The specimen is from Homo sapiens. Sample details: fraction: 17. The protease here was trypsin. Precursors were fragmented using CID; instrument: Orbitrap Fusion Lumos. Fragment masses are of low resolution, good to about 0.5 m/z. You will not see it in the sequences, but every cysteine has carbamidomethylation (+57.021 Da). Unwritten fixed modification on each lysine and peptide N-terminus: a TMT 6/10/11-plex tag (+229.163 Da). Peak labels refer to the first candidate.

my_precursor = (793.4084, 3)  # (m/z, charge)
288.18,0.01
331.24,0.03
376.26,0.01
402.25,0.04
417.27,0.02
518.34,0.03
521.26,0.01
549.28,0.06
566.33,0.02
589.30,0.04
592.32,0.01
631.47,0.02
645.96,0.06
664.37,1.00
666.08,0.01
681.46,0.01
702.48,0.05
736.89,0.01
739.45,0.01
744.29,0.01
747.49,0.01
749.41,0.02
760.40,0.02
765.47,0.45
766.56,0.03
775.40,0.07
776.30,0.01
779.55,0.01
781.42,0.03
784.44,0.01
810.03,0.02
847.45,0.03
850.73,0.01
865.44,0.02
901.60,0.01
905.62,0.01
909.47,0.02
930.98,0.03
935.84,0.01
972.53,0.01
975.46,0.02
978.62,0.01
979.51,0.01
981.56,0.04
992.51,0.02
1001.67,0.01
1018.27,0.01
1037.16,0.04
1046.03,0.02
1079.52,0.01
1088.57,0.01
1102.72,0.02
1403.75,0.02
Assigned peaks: y4 518.34; b7++ 589.30; b8++ 645.96; b9++ 702.48; b11++ 810.03; y7 847.45; b13++ 930.98; b14++ 981.56; b15-H2O++ 1037.16; b15++ 1046.03; b16++ 1102.72
Rank 1: DLQWEM[+15.9949]ELLQSELTELR, probability 90%
Modifications: oxidation on M6
Elemental formula: C101[13C]4H169N24[15N]O35S
Precursor mass error: -0.2 ppm
Share of listed intensity explained: 15%
Bond coverage: 9 of 16
Source protein: Disks large homolog 5 (DLG5, Q8TDM6)
Neutral mass: 2377.203 Da
Order not fixed by the main ion series: D1-E7, E12-L13